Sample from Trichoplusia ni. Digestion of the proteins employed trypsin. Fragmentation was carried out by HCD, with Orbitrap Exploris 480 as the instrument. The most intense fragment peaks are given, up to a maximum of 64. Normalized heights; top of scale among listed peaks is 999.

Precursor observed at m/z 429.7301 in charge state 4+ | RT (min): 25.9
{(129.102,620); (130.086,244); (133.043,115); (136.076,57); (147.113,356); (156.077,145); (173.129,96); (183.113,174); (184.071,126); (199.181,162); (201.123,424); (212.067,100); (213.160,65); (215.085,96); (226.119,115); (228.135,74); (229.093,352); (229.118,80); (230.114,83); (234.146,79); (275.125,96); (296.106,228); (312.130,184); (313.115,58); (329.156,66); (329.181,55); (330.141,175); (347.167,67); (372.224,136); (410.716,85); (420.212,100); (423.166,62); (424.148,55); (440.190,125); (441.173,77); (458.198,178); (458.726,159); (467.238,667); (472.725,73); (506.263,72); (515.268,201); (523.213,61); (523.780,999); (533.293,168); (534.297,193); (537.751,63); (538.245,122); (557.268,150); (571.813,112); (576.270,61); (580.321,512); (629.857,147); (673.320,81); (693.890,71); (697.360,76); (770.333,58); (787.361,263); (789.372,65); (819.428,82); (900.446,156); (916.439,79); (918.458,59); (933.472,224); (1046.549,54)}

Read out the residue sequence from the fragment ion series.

The precursor ion at m/z 429.7301 carries charge 4+, so its neutral mass is 1714.891 Da.

y series, reading in from the C-terminus, initial value water plus a proton (19.018):
y1 147.113: +128.095 = K
y? 819.428: +672.315 = an unassigned stretch
y? 933.472: +114.044 = N
y? 1046.549: +113.077 = L/I
Whole peptide (MH+) minus the last y ion: 669.35 = an unassigned stretch

Beginning at a proton (1.007), read the b ions from the N-terminus:
b2 229.093: +228.086 = possibly M + P, or N + N
b3 330.141: +101.048 = T
b4 458.198: +128.057 = Q
b5 557.268: +99.070 = V

Between the cleavages of b 557.268 and y 1046.549, by the precursor mass: 113.09 = L/I

Sequence with mass gaps: [gap 228.086]TQVLLN[gap 672.315]K. L = Leu or Ile.

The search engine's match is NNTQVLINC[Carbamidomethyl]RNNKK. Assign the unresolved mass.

The gap of 228.086 is NN, calculated 228.086.
The gap of 672.315 is C[Carbamidomethyl]RNNK, calculated 672.313.
Calculated mass 1714.890 Da; observed 1714.891 Da.

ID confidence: very strong, 99%
Annotation: 129.102: y1-H2O | 130.086: y1-NH3 | 133.043: Imm-C(cam) | 147.113: y1 | 212.067: b2-NH3 | 213.160: internal-VL | 228.135: internal-QV | 229.093: b2 | 230.114: internal-TQ | 312.130: b3-H2O | 313.115: b3-NH3 | 329.181: internal-TQV | 330.141: b3 | 372.224: y3-NH3 | 440.190: b4-H2O | 441.173: b4-NH3 | 458.198: b4 | 458.726: y7-NH3^2 | 467.238: y7^2 | 515.268: y8-NH3^2 | 523.780: y8^2 | 557.268: b5 | 571.813: y9-NH3^2 | 580.321: y9^2 | 629.857: y10^2 | 693.890: y11^2 | 819.428: y6 | 916.439: y7-NH3 | 933.472: y7 | 1046.549: y8